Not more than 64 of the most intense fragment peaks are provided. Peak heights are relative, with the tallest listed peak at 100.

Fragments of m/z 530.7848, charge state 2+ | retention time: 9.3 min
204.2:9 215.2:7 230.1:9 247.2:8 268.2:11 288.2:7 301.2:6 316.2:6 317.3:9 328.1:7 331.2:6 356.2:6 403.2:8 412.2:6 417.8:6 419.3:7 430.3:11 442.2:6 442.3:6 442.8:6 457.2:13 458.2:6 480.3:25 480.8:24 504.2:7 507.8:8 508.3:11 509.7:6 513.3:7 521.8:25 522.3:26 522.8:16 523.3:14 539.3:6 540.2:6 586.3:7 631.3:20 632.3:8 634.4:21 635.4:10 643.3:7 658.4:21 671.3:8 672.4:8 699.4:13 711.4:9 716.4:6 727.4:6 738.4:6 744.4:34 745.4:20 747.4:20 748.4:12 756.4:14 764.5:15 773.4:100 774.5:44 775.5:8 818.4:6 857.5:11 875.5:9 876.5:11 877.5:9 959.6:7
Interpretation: TK[Carboxymethyl]DNNLLGK (medium)
Explained peaks: 204.2 -> y2 | 317.3 -> y3 | 430.3 -> y4 | 658.4 -> y6 | 773.4 -> y7 | 959.6 -> y8 | 480.3 -> y8^2+ | 288.2 -> b2 | 403.2 -> b3 | 631.3 -> b5 | 744.4 -> b6 | 857.5 -> b7 | 756.4 -> y7-NH3 | 727.4 -> b6-NH3 | 716.4 -> a6 | 521.8 -> prec-H2O^2+ | 632.3 -> b5 M+1 | 745.4 -> b6 M+1 | 774.5 -> y7 M+1

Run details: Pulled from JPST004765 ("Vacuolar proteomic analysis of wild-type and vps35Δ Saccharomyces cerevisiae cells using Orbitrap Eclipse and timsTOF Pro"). The sample was sourced from Saccharomyces cerevisiae. Experimental condition: strain: BY4741; material: isolated vacuoles; genotype: vps35 deletion; time: stationary phase. Enzymatic digestion was performed using trypsin. Expect fragment mass errors of up to 0.5 m/z.